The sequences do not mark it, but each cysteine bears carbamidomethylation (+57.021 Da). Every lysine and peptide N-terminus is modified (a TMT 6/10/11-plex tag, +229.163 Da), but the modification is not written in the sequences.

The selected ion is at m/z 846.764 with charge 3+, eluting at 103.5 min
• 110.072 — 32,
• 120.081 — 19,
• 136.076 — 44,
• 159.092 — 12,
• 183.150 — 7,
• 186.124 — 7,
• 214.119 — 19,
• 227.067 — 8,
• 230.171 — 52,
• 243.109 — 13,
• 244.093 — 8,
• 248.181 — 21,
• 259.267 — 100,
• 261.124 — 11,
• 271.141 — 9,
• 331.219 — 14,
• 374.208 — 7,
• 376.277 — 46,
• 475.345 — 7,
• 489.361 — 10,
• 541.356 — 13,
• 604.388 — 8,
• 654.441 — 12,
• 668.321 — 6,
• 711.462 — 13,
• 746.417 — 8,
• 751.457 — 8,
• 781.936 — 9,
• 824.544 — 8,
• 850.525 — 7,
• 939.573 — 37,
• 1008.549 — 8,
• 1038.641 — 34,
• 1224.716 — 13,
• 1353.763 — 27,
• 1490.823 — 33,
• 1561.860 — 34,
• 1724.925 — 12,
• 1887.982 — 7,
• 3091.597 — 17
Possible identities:
#1 TPILGLDVWEHAYYLNYQN | 99%
Chemical formula: C117[13C]4H173N26[15N]O33
Intensity explained: 55%
Bonds covered: 13 of 18
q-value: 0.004
Source protein: Superoxide dismutase [Mn] (sodA, P54375)
Organism: Bacillus subtilis
Neutral mass: 2537.270 Da
Cleavage: one end was not made by the enzyme
Fragment matches: 110.072 is Imm-H, 136.076 is Imm-Y, 159.092 is Imm-W, 230.171 is tag ion, 243.109 is y(2)-H2O, 244.093 is y(2)-NH3, 331.219 is b(1), 541.356 is b(3), 654.441 is b(4), 711.462 is b(5), 824.544 is b(6), 939.573 is b(7), 1038.641 is b(8), 1224.716 is b(9), 1353.763 is b(10), 1490.823 is b(11), 1561.860 is b(12), 1724.925 is b(13), 1887.982 is b(14)

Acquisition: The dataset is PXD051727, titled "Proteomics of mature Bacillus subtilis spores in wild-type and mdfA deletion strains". This one is from Bacillus subtilis PY79. Recorded for this sample: strain: PY79; material: mature spores; extract: high pH reversed-phase peptide fraction; fraction: 5. The peptides come from proteins digested with trypsin. Measured on Orbitrap Fusion.